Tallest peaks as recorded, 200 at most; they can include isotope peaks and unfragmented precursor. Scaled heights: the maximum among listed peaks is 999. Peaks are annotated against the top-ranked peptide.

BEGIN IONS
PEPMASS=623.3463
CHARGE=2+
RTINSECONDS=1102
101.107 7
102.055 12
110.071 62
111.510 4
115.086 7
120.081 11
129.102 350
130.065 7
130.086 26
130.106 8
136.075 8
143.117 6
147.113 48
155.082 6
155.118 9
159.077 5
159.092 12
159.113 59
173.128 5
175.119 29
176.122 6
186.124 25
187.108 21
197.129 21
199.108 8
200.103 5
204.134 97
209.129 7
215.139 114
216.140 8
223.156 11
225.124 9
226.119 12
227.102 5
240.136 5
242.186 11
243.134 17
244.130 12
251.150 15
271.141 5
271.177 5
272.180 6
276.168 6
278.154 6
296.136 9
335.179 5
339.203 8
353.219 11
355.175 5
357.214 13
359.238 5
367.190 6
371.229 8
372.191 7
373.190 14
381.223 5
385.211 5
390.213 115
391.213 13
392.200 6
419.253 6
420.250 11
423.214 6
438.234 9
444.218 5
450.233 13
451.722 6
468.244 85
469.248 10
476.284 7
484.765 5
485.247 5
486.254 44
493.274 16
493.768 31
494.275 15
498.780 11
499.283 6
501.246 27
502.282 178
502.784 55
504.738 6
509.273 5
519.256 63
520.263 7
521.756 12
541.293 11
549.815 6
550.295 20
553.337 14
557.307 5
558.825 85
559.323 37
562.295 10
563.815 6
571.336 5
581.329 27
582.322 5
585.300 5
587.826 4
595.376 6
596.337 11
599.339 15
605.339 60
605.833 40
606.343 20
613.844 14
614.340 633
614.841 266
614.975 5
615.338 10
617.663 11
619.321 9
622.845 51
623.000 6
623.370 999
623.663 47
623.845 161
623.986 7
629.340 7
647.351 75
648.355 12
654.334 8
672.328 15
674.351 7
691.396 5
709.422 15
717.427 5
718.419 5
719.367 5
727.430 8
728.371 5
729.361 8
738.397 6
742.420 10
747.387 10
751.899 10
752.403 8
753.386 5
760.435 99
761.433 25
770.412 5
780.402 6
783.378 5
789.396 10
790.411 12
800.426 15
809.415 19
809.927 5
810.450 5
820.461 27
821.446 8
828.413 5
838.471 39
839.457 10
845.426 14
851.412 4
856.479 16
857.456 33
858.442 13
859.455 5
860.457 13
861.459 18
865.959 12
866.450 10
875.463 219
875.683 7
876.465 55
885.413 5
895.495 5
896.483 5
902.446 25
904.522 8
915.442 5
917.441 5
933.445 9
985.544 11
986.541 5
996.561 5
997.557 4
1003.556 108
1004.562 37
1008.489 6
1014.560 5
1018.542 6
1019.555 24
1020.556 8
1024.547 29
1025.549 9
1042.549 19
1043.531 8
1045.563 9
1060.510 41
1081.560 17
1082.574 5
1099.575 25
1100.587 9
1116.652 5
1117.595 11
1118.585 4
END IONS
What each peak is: y1 = 147.11; y2 = 204.13; y3 = 390.21; y4 = 519.26; y5 = 647.35; y6 = 760.44; y7 = 875.46; y7^2+ = 438.23; y8 = 1003.56; y8^2+ = 502.28; y9^2+ = 558.83; b2 = 243.13; b3 = 371.23; b4 = 486.25; b5 = 599.34; b6 = 727.43; b7 = 856.48; b8 = 1042.55; b9 = 1099.58; b9^2+ = 550.30; y1-18 = 129.10; y1-17 = 130.09; y2-18 = 186.12; y2-17 = 187.11; y3-17 = 373.19; y4-18 = 501.25; y5-18 = 629.34; y6-18 = 742.42; y7-18 = 857.46; y7-17 = 858.44; y8-18 = 985.54; y8-18^2+ = 493.27; y8-17^2+ = 493.77; y9-18^2+ = 549.82; b2-18 = 225.12; b3-18 = 353.22; b4-18 = 468.24; b5-18 = 581.33; b6-18 = 709.42; b7-18 = 838.47; b7-17 = 839.46; b8-18 = 1024.55; b9-18 = 1081.56; a1 = 102.06; a2 = 215.14; a8 = 1014.56; parent-18^2+ = 614.34; internal LK = 242.19; internal KD = 244.13; internal LKD = 357.21; internal LKEW = 557.31; Imm-K = 101.11; Imm-W = 159.09; y1-18 M+1 = 130.11; a2 M+1 = 216.14; y3 M+1 = 391.21; b4-18 M+1 = 469.25; y8^2+ M+1 = 502.78; y4 M+1 = 520.26; y9^2+ M+1 = 559.32; parent-18^2+ M+1 = 614.84; parent-18^2+ M+2 = 615.34; y5 M+1 = 648.36; y6 M+1 = 761.43; y7 M+1 = 876.47; y8-18 M+1 = 986.54; y8 M+1 = 1004.56; b8-18 M+1 = 1025.55; b9 M+1 = 1100.59
Rank 1: ELKDLKEWGK
P(correct): 99%
PTMs: none; Molecular formula: C57H92N14O17; Theoretical neutral mass: 1244.6765 Da; Precursor error: +1.3 ppm; Share of listed intensity explained: 58%; Backbone bonds with an ion: 9 of 9; Measured neutral mass: 1244.678 Da

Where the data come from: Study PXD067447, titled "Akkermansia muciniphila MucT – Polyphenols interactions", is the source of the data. Species of origin: Akkermansia muciniphila ATCC BAA-835. Conditions of this sample: strain: MucT (ATCC BAA-835); material: cells; medium: basal medium; treatment: vehicle control; time: 21 h. Proteolysis was carried out with trypsin. Data were collected with HCD fragmentation on Orbitrap Exploris 480.